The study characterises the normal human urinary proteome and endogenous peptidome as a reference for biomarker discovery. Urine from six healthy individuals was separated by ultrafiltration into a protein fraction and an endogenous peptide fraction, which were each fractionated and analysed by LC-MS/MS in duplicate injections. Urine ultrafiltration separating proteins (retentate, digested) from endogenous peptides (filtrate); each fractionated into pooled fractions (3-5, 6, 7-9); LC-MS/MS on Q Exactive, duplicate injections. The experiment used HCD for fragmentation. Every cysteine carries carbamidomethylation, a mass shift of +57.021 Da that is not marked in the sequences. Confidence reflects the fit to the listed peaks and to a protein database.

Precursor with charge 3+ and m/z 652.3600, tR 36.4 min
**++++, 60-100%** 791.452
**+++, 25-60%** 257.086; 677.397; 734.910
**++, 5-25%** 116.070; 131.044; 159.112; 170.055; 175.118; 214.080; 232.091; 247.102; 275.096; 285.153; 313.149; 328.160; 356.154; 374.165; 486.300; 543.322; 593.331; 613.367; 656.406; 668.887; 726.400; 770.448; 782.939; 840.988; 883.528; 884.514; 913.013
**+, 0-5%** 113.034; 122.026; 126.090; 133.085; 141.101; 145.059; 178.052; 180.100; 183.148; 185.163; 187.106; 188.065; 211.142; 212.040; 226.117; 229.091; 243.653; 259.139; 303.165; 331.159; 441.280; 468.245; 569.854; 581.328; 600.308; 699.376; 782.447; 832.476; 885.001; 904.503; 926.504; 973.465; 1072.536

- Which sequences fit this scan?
  (+43.01)-SGSVIDQSRVLNLGPITR
Match confidence: 99%

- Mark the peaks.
  b1 131.044, GS internal 145.059, SV-CO internal 159.112, b2-H2O 170.055, y1 175.118, PI-CO internal 183.148, SV internal 187.106, b2 188.065, PI internal 211.142, y4++ 243.653, a3 247.102, b3-H2O 257.086, y2-NH3 259.139, b3 275.096, NLG internal 285.153, b4-H2O 356.154, b4 374.165, y4 486.300, y5 543.322, y10++ 569.854, y11++ 613.367, y6 656.406, y12-NH3++ 668.887, y12++ 677.397, y13-NH3++ 726.400, y13++ 734.910, y7 770.448, y14-H2O++ 782.447, y14-NH3++ 782.939, y14++ 791.452, y15-NH3++ 832.476, y15++ 840.988, y8 883.528, y17-NH3++ 904.503, y17++ 913.013, b9 973.465, b10 1072.536

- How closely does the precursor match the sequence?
  The expected m/z is 652.3605, making the error -0.7 ppm.

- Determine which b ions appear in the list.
  b1, b2, b3, b4, b9 and b10.

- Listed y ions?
  y1, y4, y5, y6, y7, y8, y10, y11, y12, y13, y14, y15 and y17.

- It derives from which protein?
  Uromodulin (UMOD, P07911), residues 589 to 606.